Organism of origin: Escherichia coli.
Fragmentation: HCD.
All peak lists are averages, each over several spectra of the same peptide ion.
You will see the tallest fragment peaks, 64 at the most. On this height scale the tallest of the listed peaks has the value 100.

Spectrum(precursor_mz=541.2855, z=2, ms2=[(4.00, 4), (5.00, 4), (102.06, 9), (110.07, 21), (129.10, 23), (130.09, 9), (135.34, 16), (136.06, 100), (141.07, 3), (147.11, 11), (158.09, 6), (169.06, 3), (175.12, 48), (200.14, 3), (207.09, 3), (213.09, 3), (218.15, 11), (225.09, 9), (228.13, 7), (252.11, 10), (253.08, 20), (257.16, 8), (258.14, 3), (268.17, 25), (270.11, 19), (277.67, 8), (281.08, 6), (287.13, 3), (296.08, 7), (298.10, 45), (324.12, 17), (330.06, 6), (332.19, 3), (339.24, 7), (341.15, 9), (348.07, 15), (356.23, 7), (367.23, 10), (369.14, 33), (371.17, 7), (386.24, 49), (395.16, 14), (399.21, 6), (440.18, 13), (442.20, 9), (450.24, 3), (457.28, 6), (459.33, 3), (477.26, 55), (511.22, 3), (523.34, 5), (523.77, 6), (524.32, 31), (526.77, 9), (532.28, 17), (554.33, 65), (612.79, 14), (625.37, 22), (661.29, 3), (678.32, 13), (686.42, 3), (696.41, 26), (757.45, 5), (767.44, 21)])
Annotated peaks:
147.11: y1 +K
218.15: y2 +A
386.24: y4 +PA
457.28: y5 +A
554.33: y6 +P
277.67: y6^2
625.37: y7 +A
696.41: y8 +A
767.44: y9 +A
129.10: y1-H2O
130.09: y1-NH3
200.14: y2-H2O
298.10: b2-NH3
369.14: b3-NH3
440.18: b4-NH3
678.32: b7-H2O
287.13: a2
532.28: prec-H2O^2
Potential peptides:
1. QE(cam)AAAPAPAAK	leaning
2. (cam)-QEAAAPAPAAK	doubtful
Protein match: Dihydrolipoyllysine-residue acetyltransferase component of pyruvate dehydrogenase complex (aceF, P06959) | Residues: 292-302 | Species: Escherichia coli